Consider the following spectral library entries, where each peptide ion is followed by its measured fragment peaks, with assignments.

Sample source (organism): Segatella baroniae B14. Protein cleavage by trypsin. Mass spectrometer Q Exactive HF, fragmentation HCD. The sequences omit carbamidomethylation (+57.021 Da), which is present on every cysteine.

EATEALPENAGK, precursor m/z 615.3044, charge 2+
86.097,2466[imm(L/I)]  102.055,2358[a_1]  129.102,845[y_1-H2O]  155.082,2015  173.092,4772[a_2]
183.076,3070[b_2-H2O]  185.165,1147  201.087,4526[b_2]  203.102,2015[int TE-CO]  204.134,1577[y_2]
213.087,1863[int TE-H2O]  227.102,1220[int PE]  231.097,4784[int TE]  256.129,1036  266.113,2376
275.171,1553[y_3]  284.124,6332[b_3-H2O]  302.134,7976[b_3]  308.159,1065[y_6++]  341.145,2730[int PEN]
367.159,939  373.170,870[int ATEA]  389.214,4505[y_4]  395.156,5616  412.182,3156[int PENA]
413.166,4437[b_4-H2O]  466.193,4609  484.204,4376[b_5-H2O]  487.214,1088  502.214,1478[b_5]
518.258,1303[y_5]  579.280,963  597.295,2648  598.285,2495[y_6-NH3]  728.393,10000[y_7]
799.431,9528[y_8]  910.465,946[y_9-H2O]  928.474,3318[y_9]  1016.432,1039  1029.518,2201[y_10]
Probability: 99%

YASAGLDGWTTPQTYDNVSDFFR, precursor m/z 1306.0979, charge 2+
301.221,582  310.213,365  469.255,1465[y_3]  641.320,534  642.337,411
671.312,1260[y_5]  678.313,382[b_7]  740.339,341  770.374,479[y_6]  818.370,321
884.427,1759[y_7]  885.420,319  893.423,436  921.408,552[b_9]  985.488,329
999.454,961[y_8]  1042.507,473  1043.497,437  1105.495,348[b_11-H2O]  1113.563,309
1162.529,875[y_9]  1163.515,484  1216.600,349  1234.645,343  1235.631,352
1263.562,1038[y_10]  1288.626,335  1297.587,297[prec-NH3++]  1342.664,419  1391.621,321[y_11]
1470.648,330[y_12-H2O]  1471.655,406[y_12-NH3]  1488.678,10000[y_12]  1545.715,563  1589.727,2717[y_13]
1690.771,4038[y_14]  1691.795,1713  1876.837,618[y_15]  1933.875,1774[y_16]  2048.871,1201[y_17]
Probability: 90%